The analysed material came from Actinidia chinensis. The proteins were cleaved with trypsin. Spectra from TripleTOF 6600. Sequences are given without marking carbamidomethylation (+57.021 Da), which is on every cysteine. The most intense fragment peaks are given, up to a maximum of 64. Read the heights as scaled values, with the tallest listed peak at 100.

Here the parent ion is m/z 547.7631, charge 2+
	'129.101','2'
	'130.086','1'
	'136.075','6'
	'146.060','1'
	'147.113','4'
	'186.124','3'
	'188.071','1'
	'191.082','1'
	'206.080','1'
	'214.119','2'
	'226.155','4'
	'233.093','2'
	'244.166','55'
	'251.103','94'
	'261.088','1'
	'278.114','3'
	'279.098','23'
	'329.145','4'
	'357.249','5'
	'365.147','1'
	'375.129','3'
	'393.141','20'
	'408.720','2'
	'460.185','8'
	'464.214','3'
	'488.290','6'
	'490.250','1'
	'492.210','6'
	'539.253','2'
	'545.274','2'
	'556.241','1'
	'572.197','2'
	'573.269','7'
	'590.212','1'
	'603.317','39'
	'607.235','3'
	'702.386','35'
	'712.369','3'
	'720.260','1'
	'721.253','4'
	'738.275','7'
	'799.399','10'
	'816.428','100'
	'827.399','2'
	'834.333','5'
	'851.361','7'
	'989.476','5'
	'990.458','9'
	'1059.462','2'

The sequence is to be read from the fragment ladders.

The precursor at m/z 547.7631, charge 2+, has a neutral mass of 1093.512 Da.

Start at 19.018 (water plus a proton) and follow the y series from the C-terminus:
y1 147.113: +128.095 = K
y2 244.166: +97.053 = P
y3 357.249: +113.083 = L/I
y4 488.290: +131.041 = M
y5 603.317: +115.027 = D
y6 702.386: +99.069 = V
y7 816.428: +114.042 = N
Subtract the last y ion from the whole peptide (MH+): 278.09 = a gap that may be D + Y, or F + M, or M + M(+15.99) (this step gives no order)

Reading from the N-terminal end, the b series starts at a proton (1.007):
b2 279.098: +278.091 = a gap that may be D + Y, or F + M, or M + M(+15.99) (this step gives no order)
b3 393.141: +114.043 = N
b4 492.210: +99.069 = V
b5 607.235: +115.025 = D
b6 738.275: +131.040 = M
b7 851.361: +113.086 = L/I
Last b ion to whole peptide (MH+, less water): 225.15 = a gap that may be K + P (this step gives no order)

Result: [gap 278.091]NVDMLPK, incomplete where a mass is shown. Leu and Ile weigh the same, so both are written L.

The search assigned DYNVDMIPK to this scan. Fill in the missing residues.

DY accounts for the 278.091 gap (calc. 278.090).
Whole peptide: calculated 1093.511 Da, measured 1093.512.

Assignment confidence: 99%
Peak identities: y1 at 147.113 | y2 at 244.166 | y3 at 357.249 | y4 at 488.290 | y5 at 603.317 | y6 at 702.386 | y7 at 816.428 | y7++ at 408.720 | y8++ at 490.250 | b2 at 279.098 | b3 at 393.141 | b4 at 492.210 | b5 at 607.235 | b6 at 738.275 | b7 at 851.361 | y1-H2O at 129.101 | y1-NH3 at 130.086 | y2-H2O at 226.155 | y7-NH3 at 799.399 | b2-H2O at 261.088 | b3-H2O at 375.129 | b5-NH3 at 590.212 | b6-H2O at 720.260 | b6-NH3 at 721.253 | b7-NH3 at 834.333 | a2 at 251.103 | a3 at 365.147 | a4 at 464.214 | parent-NH3++ at 539.253 | internal NV-CO at 186.124 | internal NV at 214.119 | internal YN at 278.114 | internal NVD at 329.145 | internal NVDM at 460.185 | immonium Y at 136.075